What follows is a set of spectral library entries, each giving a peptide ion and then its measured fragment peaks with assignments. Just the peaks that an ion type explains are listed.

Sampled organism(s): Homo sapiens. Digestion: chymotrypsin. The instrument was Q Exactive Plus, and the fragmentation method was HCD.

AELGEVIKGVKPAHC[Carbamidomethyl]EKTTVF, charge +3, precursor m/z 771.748
102.055	231 immonium E
110.071	113 immonium H
120.081	241 immonium F
166.086	305 y1
173.092	639 a2
173.128	153 internal TV-CO
201.087	1000 b2
201.123	174 internal TV
211.108	100 internal EV-H2O
229.119	82 internal EV
265.154	198 y2
286.140	184 internal GEV
300.155	159 internal ELG
314.172	153 b3
399.226	148 internal LGEV
500.234	152 b5
511.244	154 y8^2+
595.284	121 y10^2+
599.303	164 b6
667.357	166 y18^3+
705.052	312 y19^3+
712.380	84 b7
737.377	196 y13^2+
801.426	194 y14^2+
857.972	136 y15^2+
858.467	201 y15^2+ iso1
884.415	108 y7
907.506	97 y16^2+
908.001	125 y16^2+ iso1
923.990	88 b17^2+
996.571	134 b10
1000.532	281 y18^2+
1057.071	160 y19^2+
1124.664	92 b11
1189.560	135 y10
Posterior probability: 99%

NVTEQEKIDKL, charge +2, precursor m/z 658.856
186.124	1000 a2
203.102	78 internal TE-CO
214.118	337 b2
231.098	55 internal TE
244.129	50 internal DK
258.109	34 internal EQ
260.197	122 y2
297.155	47 b3-H2O
315.166	72 b3
359.157	34 internal TEQ
375.224	67 y3
485.307	33 internal KIDK
488.198	49 internal TEQE
488.307	39 y4
552.300	177 y9^2+
601.836	40 y10^2+
616.404	67 y5
649.853	43 p-H2O^2+
650.347	60 p-NH3^2+
745.445	58 y6
873.501	72 y7
942.490	42 b8
984.542	38 y8-H2O
1002.543	112 y8
1057.515	68 b9
1085.585	34 y9-H2O
1086.582	38 y9-H2O iso1
1103.593	460 y9
Posterior probability: 99%

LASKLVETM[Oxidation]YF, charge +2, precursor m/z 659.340
102.055	83 immonium E
120.081	726 immonium F
136.076	1000 immonium Y
157.133	189 a2
166.086	495 y1
185.128	171 b2
329.149	318 y2
412.747	85 b8-H2O^2+
513.337	75 b5
612.409	127 b6
741.439	61 b7
824.486	129 b8-H2O
925.528	70 b9-CH4SO
971.513	76 b9-H2O
989.526	120 b9
Posterior probability: 99%